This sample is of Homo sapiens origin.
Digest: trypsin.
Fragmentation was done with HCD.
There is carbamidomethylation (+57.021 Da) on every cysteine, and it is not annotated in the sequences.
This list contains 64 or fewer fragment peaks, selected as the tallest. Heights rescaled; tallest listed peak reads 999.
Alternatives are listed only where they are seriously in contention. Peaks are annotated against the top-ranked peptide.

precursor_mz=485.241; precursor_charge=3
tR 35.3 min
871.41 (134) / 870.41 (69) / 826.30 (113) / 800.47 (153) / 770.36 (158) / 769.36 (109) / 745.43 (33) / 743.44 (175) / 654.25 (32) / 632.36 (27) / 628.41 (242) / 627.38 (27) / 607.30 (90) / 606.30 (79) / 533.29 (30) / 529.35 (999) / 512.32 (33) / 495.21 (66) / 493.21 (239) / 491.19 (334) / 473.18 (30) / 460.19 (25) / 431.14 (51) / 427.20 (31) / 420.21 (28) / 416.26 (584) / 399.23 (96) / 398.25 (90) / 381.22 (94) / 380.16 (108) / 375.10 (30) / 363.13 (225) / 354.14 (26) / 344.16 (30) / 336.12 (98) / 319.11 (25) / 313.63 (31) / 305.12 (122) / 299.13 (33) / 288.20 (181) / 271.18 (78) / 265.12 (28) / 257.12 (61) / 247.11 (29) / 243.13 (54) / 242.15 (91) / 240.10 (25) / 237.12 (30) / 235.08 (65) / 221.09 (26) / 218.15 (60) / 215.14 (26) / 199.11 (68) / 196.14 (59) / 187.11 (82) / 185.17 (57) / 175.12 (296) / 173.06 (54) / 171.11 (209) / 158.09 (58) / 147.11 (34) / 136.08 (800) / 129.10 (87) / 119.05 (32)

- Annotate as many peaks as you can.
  [(175.12, "y(1) +R"), (288.20, "y(2) +I"), (416.26, "y(3) +Q"), (529.35, "y(4) +L"), (628.41, "y(5) +V"), (743.44, "y(6) +D"), (800.47, "y(7) +G"), (235.08, "b(2) +M[+15.9949]S"), (363.13, "b(3) +Q"), (491.19, "b(4) +Q"), (654.25, "b(5) +Y"), (826.30, "b(7) +GD"), (158.09, "y(1)-NH3"), (271.18, "y(2)-NH3"), (398.25, "y(3)-H2O"), (399.23, "y(3)-NH3"), (512.32, "y(4)-NH3"), (299.13, "b(3)-CH4SO"), (427.20, "b(4)-CH4SO"), (473.18, "b(4)-H2O"), (173.06, "int(GD)"), (221.09, "int(YG)"), (242.15, "int(LQ)"), (257.12, "int(QQ)"), (336.12, "int(YGD)"), (344.16, "int(SQQ)"), (136.08, "Y immonium")]

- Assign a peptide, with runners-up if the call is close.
  #1 M[+15.9949]SQQYGDVLQIR [0.99]

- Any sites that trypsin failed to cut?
  None.